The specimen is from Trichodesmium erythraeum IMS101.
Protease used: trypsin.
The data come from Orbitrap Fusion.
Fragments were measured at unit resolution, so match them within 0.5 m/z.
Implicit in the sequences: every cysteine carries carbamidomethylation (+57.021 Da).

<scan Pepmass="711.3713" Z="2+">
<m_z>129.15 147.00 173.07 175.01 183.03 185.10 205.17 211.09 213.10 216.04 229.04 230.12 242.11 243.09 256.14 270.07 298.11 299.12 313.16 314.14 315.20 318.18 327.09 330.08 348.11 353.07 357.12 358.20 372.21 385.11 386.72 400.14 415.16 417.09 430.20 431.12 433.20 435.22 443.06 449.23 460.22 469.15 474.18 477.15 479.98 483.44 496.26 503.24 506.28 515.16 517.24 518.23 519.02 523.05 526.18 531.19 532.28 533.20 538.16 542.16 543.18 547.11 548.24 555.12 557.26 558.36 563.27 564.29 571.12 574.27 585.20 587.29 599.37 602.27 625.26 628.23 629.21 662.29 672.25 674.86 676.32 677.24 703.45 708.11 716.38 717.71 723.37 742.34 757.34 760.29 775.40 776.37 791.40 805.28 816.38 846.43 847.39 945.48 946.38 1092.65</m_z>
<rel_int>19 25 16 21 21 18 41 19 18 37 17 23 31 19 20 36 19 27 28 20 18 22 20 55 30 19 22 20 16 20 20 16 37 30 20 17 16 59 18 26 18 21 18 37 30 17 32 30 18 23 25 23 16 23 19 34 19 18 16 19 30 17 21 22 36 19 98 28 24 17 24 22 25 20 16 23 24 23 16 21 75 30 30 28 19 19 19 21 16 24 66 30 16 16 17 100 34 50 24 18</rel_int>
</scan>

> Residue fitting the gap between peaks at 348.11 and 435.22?
A residue mass of 87.03, that of serine (S), matches the observed gap of 87.11.

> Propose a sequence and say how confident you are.
TNNFVAVLGASGSGK 99%

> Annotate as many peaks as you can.
147.00 (y1), 216.04 (b2), 313.16 (b3-NH3), 330.08 (b3), 348.11 (y4), 435.22 (y5), 460.22 (b4-NH3), 477.15 (b4), 506.28 (y6), 548.24 (a5), 563.27 (y7), 564.29 (y7 isotope), 629.21 (b6-H2O), 676.32 (y8), 677.24 (y8 isotope), 757.34 (y9-H2O), 775.40 (y9), 776.37 (y9 isotope), 846.43 (y10), 847.39 (y10 isotope), 945.48 (y11), 946.38 (y11 isotope), 1092.65 (y12)

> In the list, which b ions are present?
b2, b3 and b4.